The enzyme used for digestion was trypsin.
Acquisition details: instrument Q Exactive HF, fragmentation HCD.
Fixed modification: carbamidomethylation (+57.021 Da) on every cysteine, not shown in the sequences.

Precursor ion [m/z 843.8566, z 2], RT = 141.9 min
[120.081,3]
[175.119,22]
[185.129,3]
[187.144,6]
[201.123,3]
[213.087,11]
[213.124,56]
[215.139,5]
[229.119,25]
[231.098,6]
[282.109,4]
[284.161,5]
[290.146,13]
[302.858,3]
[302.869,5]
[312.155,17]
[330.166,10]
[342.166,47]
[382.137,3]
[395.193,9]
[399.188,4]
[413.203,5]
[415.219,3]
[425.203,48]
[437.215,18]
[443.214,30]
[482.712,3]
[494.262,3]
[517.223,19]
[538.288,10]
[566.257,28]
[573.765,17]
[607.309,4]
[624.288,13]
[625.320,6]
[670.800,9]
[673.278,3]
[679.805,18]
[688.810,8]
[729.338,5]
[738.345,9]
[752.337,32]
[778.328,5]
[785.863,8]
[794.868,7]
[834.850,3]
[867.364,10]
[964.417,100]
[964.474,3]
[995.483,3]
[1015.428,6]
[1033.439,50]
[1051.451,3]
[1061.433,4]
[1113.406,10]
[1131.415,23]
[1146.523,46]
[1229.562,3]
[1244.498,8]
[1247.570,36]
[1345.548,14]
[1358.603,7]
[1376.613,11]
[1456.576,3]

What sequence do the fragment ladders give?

The neutral mass of the precursor (m/z 843.8566, 2+) is 1685.699 Da.

Stepping through the y ions from the C-terminus, beginning from water plus a proton (19.018):
y1 175.119: +156.101 = R
y2 290.146: +115.027 = D
y3 437.215: +147.069 = F
y4 566.257: +129.042 = E
y5 752.337: +186.080 = W
y6 867.364: +115.027 = D
y7 964.417: +97.053 = P
y8 1131.415: +166.998 = S(+79.97)
y9 1244.498: +113.083 = L/I
y10 1345.548: +101.050 = T
From the last y ion to the intact peptide (MH+): 341.16 = a gap, left open

Start at 1.007 (a proton) and follow the b series from the N-terminus:
b 213.124: +212.117 = a gap, left open
b 342.166: +129.042 = E
b 443.214: +101.048 = T

The steps fix (212.117 Da)ETLS[Phospho]PDWEFDR, where a mass stands for residues that they leave open. Any L could be I.

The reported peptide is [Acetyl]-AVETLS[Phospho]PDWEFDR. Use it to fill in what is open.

[Acetyl]-AV accounts for the 212.117 gap (calc. 212.116).
Calculated mass 1685.697 Da; observed 1685.699 Da.

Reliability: 0.99
Ion assignments: 175.12 [y1+], 290.15 [y2+], 437.22 [y3+], 566.26 [y4+], 752.34 [y5+], 867.36 [y6+], 964.42 [y7+], 482.71 [y7++], 1131.42 [y8+], 1244.50 [y9+], 1345.55 [y10+], 673.28 [y10++], 213.12 [b2+], 342.17 [b3+], 443.21 [b4+], 1033.44 [y8-H3PO4+], 1113.41 [y8-H2O+], 517.22 [y8-H3PO4++], 1146.52 [y9-H3PO4+], 573.77 [y9-H3PO4++], 1247.57 [y10-H3PO4+], 624.29 [y10-H3PO4++], 1376.61 [y11-H3PO4+], 1456.58 [y11-H2O+], 688.81 [y11-H3PO4++], 738.35 [y12-H3PO4++], 778.33 [y12-H2O++], 425.20 [b4-H2O+], 538.29 [b5-H2O+], 625.32 [b6-H3PO4+], 185.13 [a2+], 415.22 [a4+], 794.87 [p-H3PO4++], 834.85 [p-H2O++], 187.14 [internal TL-CO], 201.12 [internal VE-CO], 213.09 [internal PD], 215.14 [internal TL], 229.12 [internal VE], 231.10 [internal ET], 312.16 [internal VET-H2O], 330.17 [internal VET], 382.14 [internal TLS[Phospho]], 120.08 [F immonium]